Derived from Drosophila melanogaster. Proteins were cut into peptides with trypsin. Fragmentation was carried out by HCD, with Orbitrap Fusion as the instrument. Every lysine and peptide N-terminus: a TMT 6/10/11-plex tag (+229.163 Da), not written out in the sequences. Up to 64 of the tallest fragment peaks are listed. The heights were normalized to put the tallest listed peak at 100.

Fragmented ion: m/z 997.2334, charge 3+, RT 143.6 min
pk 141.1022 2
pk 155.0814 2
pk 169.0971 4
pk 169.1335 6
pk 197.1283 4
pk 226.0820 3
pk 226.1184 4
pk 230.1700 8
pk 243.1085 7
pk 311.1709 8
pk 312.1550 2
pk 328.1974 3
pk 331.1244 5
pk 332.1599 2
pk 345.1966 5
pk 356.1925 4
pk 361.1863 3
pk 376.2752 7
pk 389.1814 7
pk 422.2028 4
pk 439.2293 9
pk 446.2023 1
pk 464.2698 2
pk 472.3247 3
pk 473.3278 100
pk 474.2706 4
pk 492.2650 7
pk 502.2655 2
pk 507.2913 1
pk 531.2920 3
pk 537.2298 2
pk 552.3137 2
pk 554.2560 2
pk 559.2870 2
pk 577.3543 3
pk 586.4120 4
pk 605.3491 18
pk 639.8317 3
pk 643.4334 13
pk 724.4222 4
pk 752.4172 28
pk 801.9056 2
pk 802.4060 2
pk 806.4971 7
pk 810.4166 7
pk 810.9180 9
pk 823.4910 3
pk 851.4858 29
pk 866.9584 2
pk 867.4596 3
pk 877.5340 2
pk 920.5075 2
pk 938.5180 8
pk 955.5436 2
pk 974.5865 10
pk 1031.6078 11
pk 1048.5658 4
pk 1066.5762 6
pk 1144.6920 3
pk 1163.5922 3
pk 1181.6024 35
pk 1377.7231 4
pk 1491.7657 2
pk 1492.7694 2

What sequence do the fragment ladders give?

The uncharged mass of the precursor at m/z 997.2334 (3+) is 2988.678 Da.

y ions in order from the C-terminus, measured from water plus a proton (19.018):
y1 376.2752: +357.2574 = K(+229.16)
y2 473.3278: +97.0526 = P
y3 586.4120: +113.0842 = L/I
y4 643.4334: +57.0214 = G
y5 806.4971: +163.0637 = Y
y6 877.5340: +71.0369 = A
y7 974.5865: +97.0525 = P
y8 1031.6078: +57.0213 = G
y9 1144.6920: +113.0842 = L/I
Gap between the last y ion and the whole peptide (MH+): 1844.99 = a gap of unknown composition

b series, reading in from the N-terminus, initial value a proton (1.007):
b1 345.1966: +344.1893 = D with the terminal +229.16
b2 492.2650: +147.0684 = F
b3 605.3491: +113.0841 = L/I
b4 752.4172: +147.0681 = F
b5 851.4858: +99.0686 = V
b6 938.5180: +87.0322 = S
b7 1066.5762: +128.0582 = Q
b8 1181.6024: +115.0262 = D
b10 1377.7231: +196.1207 = possibly P + V
b11 1491.7657: +114.0426 = N

Given the precursor mass, the b ion at 1491.7657 and the y ion at 1144.6920 break bonds that are 354.24 apart: a gap of unknown composition

These singly charged ions give only part of the sequence: DFLFVSQD(196.1207 Da)N(354.24 Da)LGPAYGLPK. Each L may be isoleucine.

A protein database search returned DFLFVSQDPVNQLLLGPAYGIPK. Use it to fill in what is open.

- PV: calculated 196.121, observed 196.1207
- QLL: calculated 354.227, observed 354.24
Peptide mass: 2988.673 Da (calculated).

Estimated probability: 99%
Peak labels: 141.1022 PA-CO internal, 155.0814 GP internal, 169.0971 PA internal, 169.1335 PV-CO internal, 197.1283 PV internal, 226.1184 GPA internal, 230.1700 cleaved tag, 243.1085 NQ internal, 311.1709 PVN internal, 312.1550 DPV internal, 331.1244 SQD internal, 332.1599 PAY internal, 345.1966 b(1), 356.1925 NQL internal, 376.2752 y(1), 389.1814 GPAY internal, 439.2293 PVNQ internal, 464.2698 a(2), 473.3278 y(2), 492.2650 b(2), 502.2655 PAYGI internal, 552.3137 PVNQL internal, 577.3543 a(3), 586.4120 y(3), 605.3491 b(3), 643.4334 y(4), 724.4222 a(4), 752.4172 b(4), 806.4971 y(5), 823.4910 a(5), 851.4858 b(5), 877.5340 y(6), 920.5075 b(6)-H2O, 938.5180 b(6), 974.5865 y(7), 1031.6078 y(8), 1048.5658 b(7)-H2O, 1066.5762 b(7), 1144.6920 y(9), 1163.5922 b(8)-H2O, 1181.6024 b(8), 1377.7231 b(10), 1491.7657 b(11), 1492.7694 b(11) isotope